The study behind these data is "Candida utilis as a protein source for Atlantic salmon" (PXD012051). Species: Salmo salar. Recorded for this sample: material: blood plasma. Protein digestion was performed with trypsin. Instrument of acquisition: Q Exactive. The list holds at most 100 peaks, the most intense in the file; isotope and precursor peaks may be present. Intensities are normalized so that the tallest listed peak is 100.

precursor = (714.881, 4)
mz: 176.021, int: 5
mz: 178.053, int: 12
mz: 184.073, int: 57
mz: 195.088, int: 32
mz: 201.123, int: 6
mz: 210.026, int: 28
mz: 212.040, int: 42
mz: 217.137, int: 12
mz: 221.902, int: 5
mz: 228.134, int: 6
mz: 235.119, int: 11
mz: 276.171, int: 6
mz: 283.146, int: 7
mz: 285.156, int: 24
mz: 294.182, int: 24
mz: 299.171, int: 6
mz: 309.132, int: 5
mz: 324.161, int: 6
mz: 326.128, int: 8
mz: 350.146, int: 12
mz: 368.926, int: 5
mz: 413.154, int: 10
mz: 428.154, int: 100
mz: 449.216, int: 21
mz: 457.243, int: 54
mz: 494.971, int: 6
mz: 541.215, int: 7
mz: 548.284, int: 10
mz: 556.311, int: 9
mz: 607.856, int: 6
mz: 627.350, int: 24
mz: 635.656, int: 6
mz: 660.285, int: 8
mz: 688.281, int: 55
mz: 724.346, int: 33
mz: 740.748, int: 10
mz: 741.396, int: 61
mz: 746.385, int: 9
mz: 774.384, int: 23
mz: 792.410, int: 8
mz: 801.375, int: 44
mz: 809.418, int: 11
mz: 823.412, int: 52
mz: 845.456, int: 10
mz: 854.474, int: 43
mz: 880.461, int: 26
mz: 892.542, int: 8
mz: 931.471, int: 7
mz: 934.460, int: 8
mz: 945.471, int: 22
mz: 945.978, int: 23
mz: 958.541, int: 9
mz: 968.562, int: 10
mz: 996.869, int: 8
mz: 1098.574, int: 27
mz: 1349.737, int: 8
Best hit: GHMTNFLPSIPHDVVLMLINAVYFK, probability 0.99
Share of listed intensity explained: 54%; Cleavages seen: 14 of 24; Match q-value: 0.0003; Protein match: Alpha-2-antiplasmin-like (LOC106603572, A0A1S3RM62); Observed mass: 2855.495 Da
Peak assignments: 195.088: b2; 201.123: int. SI; 228.134: int. IN; 235.119: int. PH; 276.171: y2-H2O; 285.156: int. NAV; 294.182: y2; 299.171: int. INA; 326.128: b3; 350.146: int. PHD; 449.216: int. PHDV; 457.243: y3; 541.215: b5; 548.284: int. PHDVV; 556.311: y4; 627.350: y5; 688.281: b6; 724.346: b13++; 741.396: y6; 801.375: b7; 823.412: b15++; 854.474: y7; 945.471: b17++; 945.978: b17++ 13C